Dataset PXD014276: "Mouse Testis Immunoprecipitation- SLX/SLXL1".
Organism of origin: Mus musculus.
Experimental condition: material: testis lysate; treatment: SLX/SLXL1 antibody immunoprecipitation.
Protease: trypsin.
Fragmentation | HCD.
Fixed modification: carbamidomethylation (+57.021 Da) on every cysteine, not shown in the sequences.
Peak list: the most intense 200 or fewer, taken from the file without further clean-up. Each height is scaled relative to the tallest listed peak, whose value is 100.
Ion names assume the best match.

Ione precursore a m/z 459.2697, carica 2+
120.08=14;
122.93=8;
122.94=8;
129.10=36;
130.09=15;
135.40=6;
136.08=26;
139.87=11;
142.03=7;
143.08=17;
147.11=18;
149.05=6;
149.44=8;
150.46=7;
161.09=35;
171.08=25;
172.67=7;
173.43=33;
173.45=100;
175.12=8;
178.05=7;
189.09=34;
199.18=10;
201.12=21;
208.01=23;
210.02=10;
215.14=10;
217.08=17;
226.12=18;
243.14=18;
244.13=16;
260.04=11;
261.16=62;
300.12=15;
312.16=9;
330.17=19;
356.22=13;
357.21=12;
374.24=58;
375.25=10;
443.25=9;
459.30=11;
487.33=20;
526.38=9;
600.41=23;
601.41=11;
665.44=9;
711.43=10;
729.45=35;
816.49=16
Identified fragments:
- 129.10: y(1)-H2O
- 130.09: y(1)-NH3
- 147.11: y(1)
- 161.09: a(2)
- 171.08: b(2)-H2O
- 189.09: b(2)
- 215.14: internal-EL-CO
- 217.08: internal-SE
- 243.14: internal-EL
- 244.13: y(2)-NH3
- 261.16: y(2)
- 300.12: b(3)-H2O
- 312.16: internal-SEL-H2O
- 330.17: internal-SEL
- 356.22: y(6)-H2O²⁺
- 357.21: y(3)-NH3
- 374.24: y(3)
- 375.25: y(3) 13C
- 443.25: internal-SELI
- 487.33: y(4)
- 600.41: y(5)
- 601.41: y(5) 13C
- 711.43: y(6)-H2O
- 729.45: y(6)
- 816.49: y(7)
Match: TSELILNK (near certain)
PTMs: none | Monoisotopic mass: 916.5229 Da | Precursor error: +2.1 ppm | Matched intensity: 58% | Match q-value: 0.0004 | Protein match: Kinesin-like protein KIF27 (Kif27, Q7M6Z4) | Protein positions: 714-721 | Species: Mus musculus | Observed mass: 916.525 Da | Residues whose order the peaks leave open: none